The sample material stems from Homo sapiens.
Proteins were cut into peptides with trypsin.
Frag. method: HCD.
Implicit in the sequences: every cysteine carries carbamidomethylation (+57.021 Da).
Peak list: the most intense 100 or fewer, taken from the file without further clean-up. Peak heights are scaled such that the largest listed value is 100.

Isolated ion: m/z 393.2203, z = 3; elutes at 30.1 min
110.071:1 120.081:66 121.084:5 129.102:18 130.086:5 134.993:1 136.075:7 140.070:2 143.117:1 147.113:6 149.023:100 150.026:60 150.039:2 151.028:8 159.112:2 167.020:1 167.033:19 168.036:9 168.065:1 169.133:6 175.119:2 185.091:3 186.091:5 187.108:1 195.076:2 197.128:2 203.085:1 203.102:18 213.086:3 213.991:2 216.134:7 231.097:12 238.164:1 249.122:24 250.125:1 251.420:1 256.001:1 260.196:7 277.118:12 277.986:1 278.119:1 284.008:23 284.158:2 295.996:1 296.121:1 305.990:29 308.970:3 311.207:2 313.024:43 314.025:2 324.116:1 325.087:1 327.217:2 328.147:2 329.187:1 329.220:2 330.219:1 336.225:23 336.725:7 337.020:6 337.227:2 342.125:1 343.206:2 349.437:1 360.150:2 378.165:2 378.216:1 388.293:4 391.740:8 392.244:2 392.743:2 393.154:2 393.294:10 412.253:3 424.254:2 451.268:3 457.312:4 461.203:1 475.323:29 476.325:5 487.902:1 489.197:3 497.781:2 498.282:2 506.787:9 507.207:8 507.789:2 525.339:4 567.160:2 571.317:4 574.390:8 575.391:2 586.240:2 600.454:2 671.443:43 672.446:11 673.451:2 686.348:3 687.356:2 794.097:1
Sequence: FETEPVSKLK [high, 99%]
Mods: none | Chemical formula: C54H88N12O17 | Monoisotopic mass: 1176.6390 Da | Error: +0.0 ppm | Matched intensity: 49% | Cleavages seen: 8 of 9 | From protein: CD2-associated protein (CD2AP, Q9Y5K6) | Location: 437-446 | Organism: Homo sapiens | Neutral mass: 1176.639 Da | Order taken from the database: F1-E2
Fragment annotation: 120.08 -> imm. F | 121.08 -> imm. F isotope | 129.10 -> y1-H2O | 130.09 -> y1-NH3 | 147.11 -> y1 | 159.11 -> internal VS-CO | 169.13 -> internal PV-CO | 187.11 -> internal VS | 197.13 -> internal PV | 203.10 -> internal ET-CO | 213.09 -> internal ET-H2O | 216.13 -> internal SK | 231.10 -> internal ET | 238.16 -> y4 2+ | 249.12 -> a2 | 250.13 -> a2 isotope | 260.20 -> y2 | 277.12 -> b2 | 278.12 -> b2 isotope | 284.16 -> internal PVS | 311.21 -> internal SKL-H2O | 327.22 -> y6-H2O 2+ | 328.15 -> internal TEP | 329.22 -> internal SKL | 336.23 -> y6 2+ | 336.73 -> y6 2+ isotope | 337.23 -> y6 2+ 2nd isotope | 360.15 -> b3-H2O | 378.17 -> b3 | 388.29 -> y3 | 412.25 -> internal PVSK | 451.27 -> y8 2+ | 457.31 -> y4-H2O | 475.32 -> y4 | 476.33 -> y4 isotope | 489.20 -> b4-H2O | 506.79 -> y9-H2O 2+ | 507.21 -> b4 | 525.34 -> internal PVSKL | 574.39 -> y5 | 575.39 -> y5 isotope | 671.44 -> y6 | 672.45 -> y6 isotope | 673.45 -> y6 2nd isotope